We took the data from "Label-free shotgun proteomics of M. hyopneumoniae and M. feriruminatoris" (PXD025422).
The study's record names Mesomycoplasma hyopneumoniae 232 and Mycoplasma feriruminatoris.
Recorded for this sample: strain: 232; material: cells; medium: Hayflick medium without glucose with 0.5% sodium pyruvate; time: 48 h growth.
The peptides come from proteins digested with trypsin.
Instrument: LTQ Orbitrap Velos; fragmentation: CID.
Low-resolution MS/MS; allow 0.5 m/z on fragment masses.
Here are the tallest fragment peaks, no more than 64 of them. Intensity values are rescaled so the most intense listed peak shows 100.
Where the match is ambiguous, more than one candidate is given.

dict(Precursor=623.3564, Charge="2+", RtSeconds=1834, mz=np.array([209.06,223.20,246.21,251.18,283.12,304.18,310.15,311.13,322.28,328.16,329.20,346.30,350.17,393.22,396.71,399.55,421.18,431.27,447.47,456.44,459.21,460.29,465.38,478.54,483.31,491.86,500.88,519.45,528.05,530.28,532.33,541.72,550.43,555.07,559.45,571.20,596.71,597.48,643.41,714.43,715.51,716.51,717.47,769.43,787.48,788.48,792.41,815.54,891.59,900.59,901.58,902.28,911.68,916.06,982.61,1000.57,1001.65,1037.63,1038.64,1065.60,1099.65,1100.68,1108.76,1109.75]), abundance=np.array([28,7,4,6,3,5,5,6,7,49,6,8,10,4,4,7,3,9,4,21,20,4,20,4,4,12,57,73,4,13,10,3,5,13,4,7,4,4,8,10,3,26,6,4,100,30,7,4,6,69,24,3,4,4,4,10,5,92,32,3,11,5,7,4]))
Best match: HAHIALATNAVK (confident)
Precursor mass error: -0.6 ppm
Bonds covered: 11 of 11
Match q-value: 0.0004
Protein's organism: Mesomycoplasma hyopneumoniae
Measured neutral mass: 1244.698 Da
Matched peaks: {"b2": 209.06, "y2": 246.21, "b3-H2O": 328.16, "b3": 346.30, "y4": 431.27, "b9-H2O++": 456.44, "b4": 459.21, "b4 isotope": 460.29, "b9++": 465.38, "b10++": 500.88, "y10++": 519.45, "b5": 530.28, "y5": 532.33, "y11++": 555.07, "b6": 643.41, "b7": 714.43, "b7 isotope": 715.51, "y7": 716.51, "y7 isotope": 717.47, "y8-H2O": 769.43, "y8": 787.48, "y8 isotope": 788.48, "b8": 815.54, "y9": 900.59, "y9 isotope": 901.58, "b10-H2O": 982.61, "b10": 1000.57, "b10 isotope": 1001.65, "y10": 1037.63, "y10 isotope": 1038.64, "b11": 1099.65, "b11 isotope": 1100.68, "y11": 1108.76, "y11 isotope": 1109.75}